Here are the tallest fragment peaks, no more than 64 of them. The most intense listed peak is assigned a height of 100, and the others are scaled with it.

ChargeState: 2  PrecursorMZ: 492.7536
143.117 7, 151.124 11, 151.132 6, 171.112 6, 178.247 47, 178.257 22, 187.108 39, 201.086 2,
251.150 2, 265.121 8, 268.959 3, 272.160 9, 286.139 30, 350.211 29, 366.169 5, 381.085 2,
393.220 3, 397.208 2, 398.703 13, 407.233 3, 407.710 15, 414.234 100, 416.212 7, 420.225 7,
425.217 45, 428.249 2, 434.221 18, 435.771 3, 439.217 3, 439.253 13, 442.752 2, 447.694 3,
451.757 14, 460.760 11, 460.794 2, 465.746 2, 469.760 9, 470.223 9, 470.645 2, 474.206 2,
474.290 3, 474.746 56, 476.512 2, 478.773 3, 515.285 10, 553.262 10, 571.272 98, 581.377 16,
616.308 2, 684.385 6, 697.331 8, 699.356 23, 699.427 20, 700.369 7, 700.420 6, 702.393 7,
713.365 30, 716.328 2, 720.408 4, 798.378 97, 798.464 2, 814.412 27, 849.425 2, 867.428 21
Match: GLDPSTPAQV, 0.99
Calculated mass: 983.4924 Da | Backbone bonds with an ion: 4 of 9 | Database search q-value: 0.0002 | Source protein: Phosphatidate phosphatase LPIN1 (LPIN1, Q14693) | Protein's organism: Homo sapiens | Observed mass: 983.493 Da
Fragment assignments:
143.117 7 [a2], 151.124 11 [n/a], 151.132 6 [n/a], 171.112 6 [b2], 178.247 47 [n/a], 178.257 22 [n/a], 187.108 39 [n/a], 201.086 2 [n/a],
251.150 2 [n/a], 265.121 8 [n/a], 268.959 3 [n/a], 272.160 9 [n/a], 286.139 30 [b3], 350.211 29 [n/a], 366.169 5 [n/a], 381.085 2 [n/a],
393.220 3 [n/a], 397.208 2 [y4-NH3], 398.703 13 [n/a], 407.233 3 [n/a], 407.710 15 [n/a], 414.234 100 [y4], 416.212 7 [n/a], 420.225 7 [n/a],
425.217 45 [n/a], 428.249 2 [n/a], 434.221 18 [n/a], 435.771 3 [n/a], 439.217 3 [n/a], 439.253 13 [n/a], 442.752 2 [n/a], 447.694 3 [n/a],
451.757 14 [n/a], 460.760 11 [n/a], 460.794 2 [n/a], 465.746 2 [n/a], 469.760 9 [n/a], 470.223 9 [b5], 470.645 2 [n/a], 474.206 2 [n/a],
474.290 3 [n/a], 474.746 56 [n/a], 476.512 2 [n/a], 478.773 3 [n/a], 515.285 10 [y5], 553.262 10 [b6-H2O], 571.272 98 [b6], 581.377 16 [n/a],
616.308 2 [n/a], 684.385 6 [n/a], 697.331 8 [n/a], 699.356 23 [n/a], 699.427 20 [n/a], 700.369 7 [n/a], 700.420 6 [n/a], 702.393 7 [n/a],
713.365 30 [n/a], 716.328 2 [n/a], 720.408 4 [n/a], 798.378 97 [n/a], 798.464 2 [n/a], 814.412 27 [n/a], 849.425 2 [n/a], 867.428 21 [n/a]
Probable second peptide in the scan: GLTPHLTM(ox)V [z=2] - y2 (265.121); b3 (272.160); y3 (366.169); y5 (616.308); y6 (713.365); b7 (720.408); y7 (814.412)

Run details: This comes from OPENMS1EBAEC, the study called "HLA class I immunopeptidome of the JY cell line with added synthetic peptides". The sample was sourced from Homo sapiens. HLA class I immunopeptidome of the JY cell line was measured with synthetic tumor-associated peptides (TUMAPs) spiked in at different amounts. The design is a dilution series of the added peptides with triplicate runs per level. Note that the peptides were measured with no protease digestion. Precursors were fragmented using CID.